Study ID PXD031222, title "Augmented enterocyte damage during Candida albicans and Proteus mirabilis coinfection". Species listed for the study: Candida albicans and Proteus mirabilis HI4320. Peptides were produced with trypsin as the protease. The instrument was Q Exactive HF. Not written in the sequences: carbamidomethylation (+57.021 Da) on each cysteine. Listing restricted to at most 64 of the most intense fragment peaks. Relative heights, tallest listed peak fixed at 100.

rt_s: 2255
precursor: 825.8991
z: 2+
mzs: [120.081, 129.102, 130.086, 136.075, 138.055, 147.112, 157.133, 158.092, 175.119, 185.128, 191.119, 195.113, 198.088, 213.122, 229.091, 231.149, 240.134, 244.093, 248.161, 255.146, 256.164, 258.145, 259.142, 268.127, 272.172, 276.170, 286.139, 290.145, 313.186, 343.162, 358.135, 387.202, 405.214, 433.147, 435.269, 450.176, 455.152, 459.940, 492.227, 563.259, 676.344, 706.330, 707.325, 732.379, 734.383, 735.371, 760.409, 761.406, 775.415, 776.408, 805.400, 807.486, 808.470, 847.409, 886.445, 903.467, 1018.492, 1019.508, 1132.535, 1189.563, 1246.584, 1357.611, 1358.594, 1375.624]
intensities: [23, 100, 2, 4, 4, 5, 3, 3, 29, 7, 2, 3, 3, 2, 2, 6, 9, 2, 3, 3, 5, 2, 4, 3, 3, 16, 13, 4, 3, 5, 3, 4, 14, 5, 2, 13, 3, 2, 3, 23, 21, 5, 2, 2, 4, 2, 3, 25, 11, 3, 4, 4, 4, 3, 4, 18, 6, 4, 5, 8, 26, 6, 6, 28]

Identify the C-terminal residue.
Arginine (R)

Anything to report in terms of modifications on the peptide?
The answer is no.

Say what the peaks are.
y(1) +R at 175.12, y(2) +D at 290.15, y(3) +C at 450.18, y(4) +L at 563.26, y(5) +I at 676.34, y(6) +V at 775.42, y(7) +Q at 903.47, y(8) +D at 1018.49, y(9) +N at 1132.54, y(10) +G at 1189.56, y(11) +G at 1246.58, y(12) +E at 1375.62, b(2) +FK at 276.17, b(3) +E at 405.21, y(1)-17 at 158.09, y(3)-17 at 433.15, y(7)-17 at 886.45, y(12)-18 at 1357.61, y(12)-17 at 1358.59, b(2)-17 at 259.14, b(3)-18 at 387.20, int(GGN) at 229.09, int(KE-18) at 240.13, int(DQ) at 244.09, int(KE) at 258.15, int(DQV) at 343.16, int(NDQ) at 358.14, F immonium at 120.08

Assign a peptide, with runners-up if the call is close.
FKEGGNDQVILCDR 99%

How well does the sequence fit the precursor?
The error is +0.3 ppm relative to the theoretical m/z of 825.8989.

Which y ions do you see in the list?
y1, y2, y3, y4, y5, y6, y7, y8, y9, y10, y11 and y12.